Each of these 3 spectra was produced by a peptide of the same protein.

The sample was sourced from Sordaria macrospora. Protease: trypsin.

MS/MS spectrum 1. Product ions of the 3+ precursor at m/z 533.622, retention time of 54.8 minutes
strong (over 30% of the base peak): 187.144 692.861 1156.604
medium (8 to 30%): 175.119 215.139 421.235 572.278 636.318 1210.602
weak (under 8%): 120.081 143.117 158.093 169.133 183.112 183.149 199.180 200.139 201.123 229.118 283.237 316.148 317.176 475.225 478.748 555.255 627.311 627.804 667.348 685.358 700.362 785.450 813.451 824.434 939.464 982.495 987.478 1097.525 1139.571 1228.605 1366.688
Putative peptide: TILDSLDRIPNADR [99%]
Peak labels:
158.093 y1-17
175.119 y1
183.112 int. SL-18
187.144 a2
201.123 int. SL
215.139 b2
229.118 int. LD
316.148 int. LDS
421.235 y7(2+)
475.225 y4
478.748 y8(2+)
555.255 y5-17
572.278 y5
627.311 y11-18(2+)
627.804 y11-17(2+)
636.318 y11(2+)
667.348 y6-18
685.358 y6
692.861 y12(2+)
824.434 y7-17
939.464 y8-17
1139.571 y10-17
1156.604 y10

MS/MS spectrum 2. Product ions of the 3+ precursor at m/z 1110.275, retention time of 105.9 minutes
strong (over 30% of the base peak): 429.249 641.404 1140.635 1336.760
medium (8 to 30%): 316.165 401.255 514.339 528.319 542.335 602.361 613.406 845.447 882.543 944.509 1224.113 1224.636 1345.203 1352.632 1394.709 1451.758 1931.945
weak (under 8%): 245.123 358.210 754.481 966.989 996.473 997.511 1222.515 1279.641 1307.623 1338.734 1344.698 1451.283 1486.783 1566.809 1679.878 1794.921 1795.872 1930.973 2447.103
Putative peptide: LPFALVIQPYAALHDLDDPVPVVQDQVISR [99%]
Peak labels:
245.123 y2-17
316.165 int. PFA
358.210 b3
401.255 a4
429.249 b4
514.339 a5
528.319 int. PFALV
542.335 b5
602.361 y5
613.406 a6
641.404 b6
754.481 b7
845.447 y7
882.543 b8
944.509 y8
1140.635 y10
1224.113 y22(2+)
1279.641 y23-17(2+)
1336.760 y12
1344.698 y24(2+)
1451.758 y13
1566.809 y14
1679.878 y15
1794.921 y16
1931.945 y17

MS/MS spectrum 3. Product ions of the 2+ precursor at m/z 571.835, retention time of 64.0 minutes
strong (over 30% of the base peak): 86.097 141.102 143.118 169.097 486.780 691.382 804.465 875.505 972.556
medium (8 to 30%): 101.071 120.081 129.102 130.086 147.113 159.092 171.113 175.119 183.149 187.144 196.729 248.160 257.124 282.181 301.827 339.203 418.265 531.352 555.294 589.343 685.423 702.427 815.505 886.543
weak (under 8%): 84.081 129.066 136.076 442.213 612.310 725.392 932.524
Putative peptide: GLPALC[+57.0215]LGLTK [99%]
Peak labels:
84.081 immonium K-17
86.097 immonium L/I
129.102 y1-18
130.086 y1-17
141.102 int. PA-28
143.118 a2
147.113 y1
169.097 int. PA
171.113 b2
248.160 y2
282.181 int. LPA
339.203 b4
418.265 y4
442.213 int. PALC[+57.0215]
486.780 y9(2+)
531.352 y5
555.294 int. PALC[+57.0215]L
691.382 y6
804.465 y7
875.505 y8
972.556 y9

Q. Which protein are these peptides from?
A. Protein transport protein SEC24 (SMACR_03493, A0A8S8ZGI0).

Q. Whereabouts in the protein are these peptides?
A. LPFALVIQPYAALHDLDDPVPVVQDQVISR (238-267), TILDSLDRIPNADR (366-379), GLPALCLGLTK (740-750).

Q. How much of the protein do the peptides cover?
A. 55/944 residues (6%).